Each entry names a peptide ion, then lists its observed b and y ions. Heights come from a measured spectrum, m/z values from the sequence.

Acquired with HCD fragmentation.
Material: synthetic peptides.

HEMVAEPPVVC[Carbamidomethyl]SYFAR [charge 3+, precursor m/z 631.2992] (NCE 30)
175.12	13	y1
246.16	2	y2
267.11	11	b2
349.15	6	b6 2+
393.22	3	y3
397.68	19	b7 2+
398.15	7	b3
402.18	6	y6 2+
446.21	3	b8 2+
497.22	13	b4
549.77	10	y9 2+
556.29	8	y4
568.25	20	b5
598.30	59	y10 2+
643.32	31	y5
697.30	100	b6
794.35	7	b7
803.35	50	y6
902.42	47	y7
990.47	12	b9
1001.49	16	y8
1089.54	2	b10
1098.54	29	y9

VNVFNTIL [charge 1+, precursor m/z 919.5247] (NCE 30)
214.12	100	b2
245.19	5	y2
313.19	90	b3
346.23	3	y3
460.26	16	b4
574.30	9	b5
675.35	16	b6
788.43	6	b7

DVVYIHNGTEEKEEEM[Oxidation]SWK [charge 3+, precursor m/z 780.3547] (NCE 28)
147.11	31	y1
215.10	100	b2
314.17	69	b3
420.22	8	y3
477.23	31	b4
541.74	8	y8 2+
567.26	23	y4
590.32	8	b5
606.27	8	y9 2+
749.82	8	y12 2+
757.86	8	b13 2+
806.84	38	y13 2+
825.34	15	y6
875.37	92	y14 2+
931.91	69	y15 2+
954.39	23	y7
1013.45	85	y16 2+
1062.98	46	y17 2+

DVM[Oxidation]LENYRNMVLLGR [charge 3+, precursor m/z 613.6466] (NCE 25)
175.12	2	y1
215.10	19	b2
232.14	2	y2
345.22	3	y3
362.14	24	b3
458.31	12	y4
475.22	3	b4
479.78	4	y8 2+
557.38	8	y5
561.32	7	y9 2+
576.26	5	b9 2+
604.26	2	b5
618.34	23	y10 2+
641.78	5	b10 2+
682.86	48	y11 2+
739.40	78	y12 2+
802.46	2	y7
804.40	3	b13 2+
812.92	100	y13 2+
1151.52	1	b9
1282.56	1	b10

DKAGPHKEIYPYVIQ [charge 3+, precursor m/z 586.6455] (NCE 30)
147.08	100	y1
244.13	3	b2
260.16	42	y2
315.17	2	b3
372.19	2	b4
488.76	1	b9 2+
570.30	8	b10 2+
606.30	4	b6
618.82	11	b11 2+
700.35	40	b12 2+
734.39	2	b7
749.89	66	b13 2+
757.90	1	y13 2+
806.43	10	b14 2+
976.52	3	b9
1139.58	9	b10

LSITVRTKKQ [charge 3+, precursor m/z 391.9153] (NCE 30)
147.08	43	y1
201.12	18	b2
275.17	11	y2
335.72	9	b6 2+
430.77	29	y7 2+
487.31	44	y8 2+
530.83	100	y9 2+
660.42	4	y5
670.42	4	b6
759.48	6	y6
860.53	30	y7

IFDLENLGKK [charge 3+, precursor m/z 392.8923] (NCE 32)
147.11	37	y1
223.16	2	y4 2+
261.16	16	b2
275.21	22	y2
332.23	75	y3
344.70	2	y6 2+
376.19	46	b3
401.25	21	y7 2+
445.31	44	y4
458.76	19	y8 2+
489.27	3	b4
532.29	11	y9 2+
559.36	72	y5
618.31	2	b5
688.40	100	y6
801.48	64	y7
916.51	53	y8

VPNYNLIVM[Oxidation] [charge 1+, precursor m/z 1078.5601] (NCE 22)
265.12	4	y2
378.21	2	y3
474.23	5	b4
491.29	4	y4
588.28	12	b5
605.33	6	y5
701.36	43	b6
768.40	4	y6
814.45	100	b7
882.44	5	y7
913.51	76	b8
979.49	8	y8

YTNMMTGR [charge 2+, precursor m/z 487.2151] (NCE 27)
175.12	4	y1
232.14	4	y2
265.12	20	b2
298.14	1	y5 2+
333.19	18	y3
355.16	1	y6 2+
379.16	10	b3
405.68	1	y7 2+
464.23	35	y4
510.20	2	b4
595.27	29	y5
709.31	100	y6
810.36	35	y7

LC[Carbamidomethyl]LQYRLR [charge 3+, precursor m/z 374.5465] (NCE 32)
175.12	83	y1
274.12	10	b2
288.20	19	y2
368.22	13	y5 2+
424.76	41	y6 2+
504.77	100	y7 2+
735.43	6	y5

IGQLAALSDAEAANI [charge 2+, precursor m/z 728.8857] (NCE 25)
132.10	14	y1
171.11	4	b2
246.14	100	y2
299.17	39	b3
317.18	16	y3
388.22	13	y4
412.26	21	b4
483.29	38	b5
554.33	57	b6
588.30	7	y6
667.41	66	b7
754.45	15	b8
790.36	17	y8
869.47	16	b9
940.51	30	b10
1069.55	68	b11
1140.59	51	b12
1211.63	45	b13
1325.67	8	b14